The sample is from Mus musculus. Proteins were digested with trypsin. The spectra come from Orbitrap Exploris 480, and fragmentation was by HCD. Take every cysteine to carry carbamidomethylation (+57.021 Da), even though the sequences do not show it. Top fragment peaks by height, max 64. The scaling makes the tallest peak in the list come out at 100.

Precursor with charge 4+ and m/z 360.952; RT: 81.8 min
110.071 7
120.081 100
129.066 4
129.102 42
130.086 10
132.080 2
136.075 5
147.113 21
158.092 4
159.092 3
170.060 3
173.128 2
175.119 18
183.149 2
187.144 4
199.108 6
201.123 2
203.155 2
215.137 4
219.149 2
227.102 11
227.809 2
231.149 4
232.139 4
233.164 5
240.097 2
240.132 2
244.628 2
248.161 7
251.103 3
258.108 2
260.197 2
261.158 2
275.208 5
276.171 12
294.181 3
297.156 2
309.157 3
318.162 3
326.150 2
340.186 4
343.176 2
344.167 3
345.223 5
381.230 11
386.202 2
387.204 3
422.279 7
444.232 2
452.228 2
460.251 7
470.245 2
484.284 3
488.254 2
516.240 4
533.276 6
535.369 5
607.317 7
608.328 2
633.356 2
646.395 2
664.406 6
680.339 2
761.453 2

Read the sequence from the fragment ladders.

The neutral mass is 1439.779 Da for the 4+ precursor at m/z 360.952.

Start at 19.018 (water plus a proton) and follow the y series from the C-terminus:
y1 147.113: +128.095 = K
y2 275.208: +128.095 = K
y3 422.279: +147.071 = F
y4 535.369: +113.090 = L/I
y5 664.406: +129.037 = E
y6 761.453: +97.047 = P
How far from the last y ion to MH+? 679.33 = a gap of unknown composition

From the N-terminus, the b series, with one proton (1.007) as its origin:
b2 276.171: +275.164 = a gap that fits F + K (order open)
b4 533.276: +257.105 = a gap that fits A + W, or E + Q (order open)
b5 680.339: +147.063 = F

So far the sequence reads (275.164 Da)(257.105 Da)FPELFKK, with masses in place of the unread parts. I and L are not distinguished.

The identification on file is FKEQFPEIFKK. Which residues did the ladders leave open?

FK weighs 275.163, for the gap of 275.164.
EQ weighs 257.101, for the gap of 257.105.
Total: 1439.781 Da calculated, 1439.779 Da from the precursor.

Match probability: 99%
Identified fragments: 120.081 is imm F, 129.102 is y1-H2O, 147.113 is y1, 276.171 is b2, 381.230 is y6++, 227.102 is internal PE, 130.086 is y1-NH3, 422.279 is y3, 199.108 is internal PE-CO, 664.406 is y5, 533.276 is b4, 233.164 is internal IF-CO, 535.369 is y4, 275.208 is y2, 516.240 is b4-NH3, 340.186 is internal PEI, 387.204 is b3-H2O, 386.202 is internal KEQ, 646.395 is y5-H2O, 761.453 is y6, 680.339 is b5, 240.097 is internal EQ-H2O, 261.158 is internal IF, 258.108 is internal EQ